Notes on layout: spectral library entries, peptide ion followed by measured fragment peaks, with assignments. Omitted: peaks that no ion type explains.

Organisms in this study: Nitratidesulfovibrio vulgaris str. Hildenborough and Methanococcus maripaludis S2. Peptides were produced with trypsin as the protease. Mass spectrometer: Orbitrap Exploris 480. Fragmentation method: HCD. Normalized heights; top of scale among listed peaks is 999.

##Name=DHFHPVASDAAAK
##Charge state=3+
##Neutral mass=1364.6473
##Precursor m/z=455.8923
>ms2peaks
[110.072]=229 immonium H; [129.103]=625 y1-H2O;
[130.087]=256 y1-NH3; [147.114]=357 y1;
[169.134]=495 internal PV-CO; [197.129]=201 internal PV;
[218.151]=211 y2; [225.099]=97 a2;
[253.093]=410 b2; [257.140]=108 internal HF-CO;
[269.115]=92 b4++; [274.105]=105 internal ASD;
[285.136]=198 internal HF; [289.188]=124 y3;
[317.641]=81 b5++; [345.140]=108 internal ASDA;
[360.225]=233 y4; [367.177]=108 b6++;
[400.163]=548 b3; [415.226]=311 y9++;
[449.890]=79 precursor-H2O+++; [475.257]=101 y5;
[494.716]=115 b9-H2O++; [503.725]=510 b9++;
[509.227]=243 a4; [537.223]=571 b4;
[539.242]=246 b10++; [562.286]=210 y6;
[617.309]=118 y12-NH3++; [633.323]=999 y7;
[732.391]=278 y8; [829.442]=306 y9;
[1006.448]=90 b9; [1077.471]=80 b10
Assignment confidence: 0.99

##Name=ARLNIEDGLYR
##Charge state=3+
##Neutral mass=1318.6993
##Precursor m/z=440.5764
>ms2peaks
[102.055]=381 immonium E; [136.076]=89 immonium Y;
[158.093]=32 y1-NH3; [175.120]=154 y1;
[211.120]=48 b2-NH3; [228.145]=83 b2;
[286.142]=35 internal DGL; [321.157]=108 y2-NH3;
[338.184]=317 y2; [427.279]=72 a4;
[434.242]=72 y3-NH3; [438.245]=46 b4-NH3;
[451.268]=94 y3; [455.274]=999 b4;
[508.290]=562 y4; [540.364]=432 a5;
[568.359]=530 b5; [605.307]=60 y5-H2O;
[623.317]=866 y5; [669.406]=37 a6;
[697.403]=77 b6; [734.346]=208 y6-H2O;
[752.361]=225 y6; [812.426]=37 b7;
[869.453]=59 b8
Assignment confidence: 0.99

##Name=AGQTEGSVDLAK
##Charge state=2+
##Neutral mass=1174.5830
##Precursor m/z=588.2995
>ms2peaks
[101.071]=539 a2; [102.056]=37 immonium E;
[129.066]=259 b2; [129.103]=102 y1-H2O;
[130.087]=52 y1-NH3; [147.113]=153 y1;
[186.088]=150 internal GQ; [212.104]=69 internal QT-H2O;
[213.088]=89 internal TE-H2O; [218.151]=169 y2;
[229.131]=93 a3; [230.114]=50 internal QT;
[231.099]=45 internal TE; [257.125]=282 b3;
[269.124]=43 internal GQT-H2O; [287.137]=47 internal GQT;
[331.235]=175 y3; [340.164]=85 b4-H2O;
[341.148]=65 b4-NH3; [358.173]=116 b4;
[359.158]=55 internal QTE; [446.263]=205 y4;
[469.206]=83 b5-H2O; [470.190]=73 b5-NH3;
[487.216]=33 b5; [515.266]=308 y10-H2O++;
[543.778]=106 y11-H2O++; [545.334]=110 y5;
[579.295]=132 precursor-H2O++; [632.365]=149 y6;
[689.385]=991 y7; [800.421]=124 y8-H2O;
[818.429]=628 y8; [901.460]=65 y9-H2O;
[919.478]=999 y9; [1030.508]=54 y10-NH3
Assignment confidence: 0.99

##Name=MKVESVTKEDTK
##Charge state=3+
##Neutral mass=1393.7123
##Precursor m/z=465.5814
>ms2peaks
[104.053]=310 immonium M; [129.103]=999 y1-H2O;
[130.087]=111 y1-NH3; [147.113]=206 y1;
[230.150]=76 y2-H2O; [248.161]=299 y2;
[260.145]=51 b2; [454.240]=57 y8++;
[492.231]=50 y4; [518.762]=52 y9++;
[568.299]=192 y10++; [574.286]=80 b10++;
[620.326]=51 y5; [632.344]=255 y11++;
[721.377]=112 y6; [907.476]=113 y8;
[1036.520]=58 y9
Assignment confidence: 0.99

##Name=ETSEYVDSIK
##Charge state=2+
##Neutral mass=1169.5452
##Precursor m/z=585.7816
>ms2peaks
[102.055]=234 a1; [129.102]=685 y1-H2O;
[130.087]=166 y1-NH3; [136.076]=253 immonium Y;
[147.113]=334 y1; [171.076]=62 internal TS-H2O;
[189.087]=156 internal TS; [199.072]=190 internal SE-H2O;
[203.103]=245 a2; [213.087]=184 b2-H2O;
[217.082]=271 internal SE; [231.098]=113 b2;
[260.197]=66 y2; [300.120]=98 b3-H2O;
[347.230]=236 y3; [380.146]=78 internal SEY;
[429.163]=168 b4-H2O; [461.730]=73 y8-H2O++;
[462.257]=495 y4; [465.198]=62 internal YVDS;
[561.325]=586 y5; [592.225]=55 b5-H2O;
[724.389]=999 y6; [835.424]=165 y7-H2O;
[853.432]=325 y7; [922.456]=78 y8-H2O;
[940.465]=714 y8; [1041.519]=88 y9
Assignment confidence: 0.99